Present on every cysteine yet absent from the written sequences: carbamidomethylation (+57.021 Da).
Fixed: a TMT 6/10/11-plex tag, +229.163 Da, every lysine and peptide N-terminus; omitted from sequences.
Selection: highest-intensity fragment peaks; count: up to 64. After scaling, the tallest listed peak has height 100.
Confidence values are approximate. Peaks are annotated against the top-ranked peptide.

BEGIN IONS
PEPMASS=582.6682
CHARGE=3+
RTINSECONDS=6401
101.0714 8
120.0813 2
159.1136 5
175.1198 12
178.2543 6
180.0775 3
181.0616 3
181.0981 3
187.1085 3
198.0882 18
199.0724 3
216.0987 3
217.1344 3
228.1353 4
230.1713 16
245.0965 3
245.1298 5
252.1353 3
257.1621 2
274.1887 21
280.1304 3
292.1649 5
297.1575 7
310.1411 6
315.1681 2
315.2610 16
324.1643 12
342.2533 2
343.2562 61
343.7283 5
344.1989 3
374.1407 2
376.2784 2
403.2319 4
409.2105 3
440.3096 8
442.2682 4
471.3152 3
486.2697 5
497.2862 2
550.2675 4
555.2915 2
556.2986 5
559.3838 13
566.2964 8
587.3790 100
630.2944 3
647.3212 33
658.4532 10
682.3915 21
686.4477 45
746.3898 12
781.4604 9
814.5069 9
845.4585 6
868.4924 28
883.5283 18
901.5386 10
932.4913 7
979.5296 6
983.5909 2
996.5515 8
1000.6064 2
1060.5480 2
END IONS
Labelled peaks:
175.1198 → y1
274.1887 → y2
403.2319 → y3
550.2675 → y4
647.3212 → y5
324.1643 → y5++
746.3898 → y6
845.4585 → y7
932.4913 → y8
1060.5480 → y9
343.2562 → b1
440.3096 → b2
587.3790 → b3
686.4477 → b4
814.5069 → b5
901.5386 → b6
1000.6064 → b7
257.1621 → y2-NH3
486.2697 → y4-CH4SO
630.2944 → y5-NH3
292.1649 → y5-CH4SO++
682.3915 → y6-CH4SO
781.4604 → y7-CH4SO
868.4924 → y8-CH4SO
996.5515 → y9-CH4SO
883.5283 → b6-H2O
315.2610 → a1
559.3838 → a3
658.4532 → a4
159.1136 → internal SV-CO
187.1085 → internal SV
198.0882 → internal QS-H2O
216.0987 → internal QS
217.1344 → internal PF-CO
228.1353 → internal VQ
245.0965 → internal PM[Oxidation]
245.1298 → internal PF
297.1575 → internal VQS-H2O
315.1681 → internal VQS
344.1989 → internal PFV
374.1407 → internal PM[Oxidation]E
101.0714 → imm(Q)
120.0813 → imm(F)
230.1713 → tag ion
Peptide candidates:
- IPFVQSVVPM[Oxidation]EVR (confident, 99%)
PTMs: oxidation on M10; Theoretical neutral mass: 1744.9749 Da; Mass error: +4.5 ppm; Matched intensity: 88%; Bonds covered: 12 of 12; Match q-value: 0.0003; Species: Desulfitobacterium hafniense; Order not shown by the fragments: none

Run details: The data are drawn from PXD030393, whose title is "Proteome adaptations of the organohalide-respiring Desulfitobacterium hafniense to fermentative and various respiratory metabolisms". Sample from Desulfitobacterium hafniense DCB-2. Experimental condition: strain: DCB-2; material: cells; extract: OFF-Gel peptide fraction; fraction: 05. Protease used: trypsin. Instrument: Orbitrap Fusion Lumos; fragmentation: HCD.